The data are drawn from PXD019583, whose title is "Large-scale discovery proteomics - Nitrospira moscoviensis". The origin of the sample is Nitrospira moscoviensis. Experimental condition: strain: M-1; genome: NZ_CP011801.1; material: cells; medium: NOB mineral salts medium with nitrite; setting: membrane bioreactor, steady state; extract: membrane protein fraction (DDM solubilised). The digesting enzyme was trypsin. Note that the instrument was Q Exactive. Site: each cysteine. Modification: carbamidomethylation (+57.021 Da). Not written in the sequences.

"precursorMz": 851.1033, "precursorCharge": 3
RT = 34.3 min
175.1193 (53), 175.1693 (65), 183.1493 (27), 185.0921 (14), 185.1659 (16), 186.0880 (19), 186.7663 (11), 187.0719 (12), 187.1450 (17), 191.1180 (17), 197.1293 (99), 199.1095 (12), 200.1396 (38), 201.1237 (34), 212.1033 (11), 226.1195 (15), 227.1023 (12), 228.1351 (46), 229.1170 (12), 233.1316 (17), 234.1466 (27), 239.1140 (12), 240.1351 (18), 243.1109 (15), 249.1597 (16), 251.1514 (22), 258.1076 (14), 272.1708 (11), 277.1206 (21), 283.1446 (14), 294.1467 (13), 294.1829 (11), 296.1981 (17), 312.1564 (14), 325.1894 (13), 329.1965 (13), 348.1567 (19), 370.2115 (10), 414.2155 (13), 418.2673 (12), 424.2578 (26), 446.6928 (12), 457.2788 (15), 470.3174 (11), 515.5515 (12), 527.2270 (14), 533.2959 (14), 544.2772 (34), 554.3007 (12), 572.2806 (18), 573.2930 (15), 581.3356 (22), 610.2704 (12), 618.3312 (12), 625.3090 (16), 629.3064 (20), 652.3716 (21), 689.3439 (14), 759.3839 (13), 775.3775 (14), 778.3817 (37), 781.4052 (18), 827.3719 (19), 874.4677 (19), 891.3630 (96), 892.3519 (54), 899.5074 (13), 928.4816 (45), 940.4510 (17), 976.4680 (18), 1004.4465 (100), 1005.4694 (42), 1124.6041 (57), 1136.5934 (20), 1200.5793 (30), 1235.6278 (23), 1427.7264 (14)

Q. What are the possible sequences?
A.
1. HLTGYGM[+15.9949]DLPVVQPVFEAYAISK	confident

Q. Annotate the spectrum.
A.
201.1237  y4-NH3++
234.1466  y2
251.1514  b2
296.1981  internal PVV
325.1894  internal VQP
348.1567  internal FEA
418.2673  y4
424.2578  internal PVVQ
544.2772  internal PVFEA
554.3007  y10-NH3++
572.2806  b5
581.3356  y5
618.3312  y11-NH3++
629.3064  b6
652.3716  y6
781.4052  y7
827.3719  b8-CH4SO
891.3630  b8
928.4816  y8
940.4510  b9-CH4SO
1004.4465  b9
1124.6041  y10
1200.5793  b11
1235.6278  y11-NH3
1427.7264  b13

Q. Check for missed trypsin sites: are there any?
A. There are none.

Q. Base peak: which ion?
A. The peak at m/z 1004.4465 is b9: the first 9 residues (HLTGYGMDL), charge 1+.

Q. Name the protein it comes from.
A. Tetracenomycin polyketide synthesis 8-O-methyl transferase TcmO (tcmO, A0A0K2GC41), residues 193 to 215.